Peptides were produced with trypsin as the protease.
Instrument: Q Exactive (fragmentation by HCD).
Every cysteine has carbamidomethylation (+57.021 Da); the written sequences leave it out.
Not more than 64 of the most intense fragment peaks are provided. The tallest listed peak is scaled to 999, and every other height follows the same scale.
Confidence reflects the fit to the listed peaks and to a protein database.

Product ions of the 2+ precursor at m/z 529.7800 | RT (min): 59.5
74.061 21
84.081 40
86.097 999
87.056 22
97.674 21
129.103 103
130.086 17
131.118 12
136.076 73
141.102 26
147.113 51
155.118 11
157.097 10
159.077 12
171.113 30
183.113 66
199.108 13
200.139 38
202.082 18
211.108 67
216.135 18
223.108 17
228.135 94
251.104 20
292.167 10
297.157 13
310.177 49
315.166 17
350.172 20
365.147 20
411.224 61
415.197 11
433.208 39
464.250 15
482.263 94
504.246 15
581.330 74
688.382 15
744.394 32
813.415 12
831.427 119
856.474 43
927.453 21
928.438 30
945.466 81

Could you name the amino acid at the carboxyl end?
The residue is lysine (K).

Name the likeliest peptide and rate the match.
- INSYVATYK [99%]

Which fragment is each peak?
y(1) at 147.113, y(2) at 310.177, y(3) at 411.224, y(4) at 482.263, y(5) at 581.330, y(6) at 744.394, y(7) at 831.427, y(8) at 945.466, b(2) at 228.135, b(3) at 315.166, y(1)-18 at 129.103, y(1)-17 at 130.086, y(2)-18 at 292.167, y(4)-18 at 464.250, y(7)-18 at 813.415, y(8)-18 at 927.453, y(8)-17 at 928.438, b(2)-17 at 211.108, b(3)-18 at 297.157, a(2) at 200.139, internal VA at 171.113, internal NS at 202.082, internal SY-28 at 223.108, internal SY at 251.104, internal SYV at 350.172, internal NSY at 365.147, imm T at 74.061, imm K-17 at 84.081, imm L/I at 86.097, imm N at 87.056, imm Y at 136.076

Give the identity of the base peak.
It is imm L/I at m/z 86.097: the immonium ion of leucine or isoleucine.

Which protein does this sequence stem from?
Uncharacterized protein (LtaPh_1503300, A0A640KHI2, Leishmania tarentolae), residues 140 to 148.

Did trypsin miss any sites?
There are none.